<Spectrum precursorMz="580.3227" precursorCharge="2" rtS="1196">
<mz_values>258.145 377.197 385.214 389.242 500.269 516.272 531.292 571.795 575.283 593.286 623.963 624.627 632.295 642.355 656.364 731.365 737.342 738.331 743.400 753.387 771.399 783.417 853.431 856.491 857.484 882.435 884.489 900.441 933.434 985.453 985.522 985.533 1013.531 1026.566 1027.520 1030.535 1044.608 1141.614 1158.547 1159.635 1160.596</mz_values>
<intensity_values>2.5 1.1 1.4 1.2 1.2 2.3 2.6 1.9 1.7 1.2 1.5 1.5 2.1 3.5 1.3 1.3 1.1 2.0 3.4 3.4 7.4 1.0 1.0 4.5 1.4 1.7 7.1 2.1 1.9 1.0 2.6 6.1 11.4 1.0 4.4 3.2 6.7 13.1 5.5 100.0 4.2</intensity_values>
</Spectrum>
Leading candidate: DRLEKELEK
Match probability: 0.99
Lower-ranked matches: -
Mods: none
Formula: C49H86N14O18
Calculated monoisotopic mass: 1158.6245 Da
Matched intensity: 71%
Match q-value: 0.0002
From protein: Large ribosomal subunit assembly factor BipA (typA, A0A3M7TIZ1)
Residues: 330-338
Protein's organism: Chryseobacterium nematophagum
Precursor neutral mass: 1158.631 Da
Matched peaks: y2-H2O 258.145, b6-H2O^2 377.197, b3 385.214, y3 389.242, y4-H2O 500.269, precursor-NH3^2 571.795, b5 642.355, b6-H2O 753.387, b6 771.399, a7 856.491, b7 884.489, a8 985.533, b8 1013.531, y8 1044.608, precursor 1159.635

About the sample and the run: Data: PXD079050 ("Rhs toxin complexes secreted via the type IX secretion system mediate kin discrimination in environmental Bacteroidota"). This one is from Chryseobacterium nematophagum. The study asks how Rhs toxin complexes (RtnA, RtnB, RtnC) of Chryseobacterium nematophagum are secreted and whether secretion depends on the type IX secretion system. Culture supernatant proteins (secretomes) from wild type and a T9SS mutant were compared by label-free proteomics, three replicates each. Recorded for this sample: material: culture supernatant (secreted proteins); time: overnight culture; extract: TCA precipitation. Enzyme used for proteolysis: trypsin. Note that the instrument was timsTOF HT.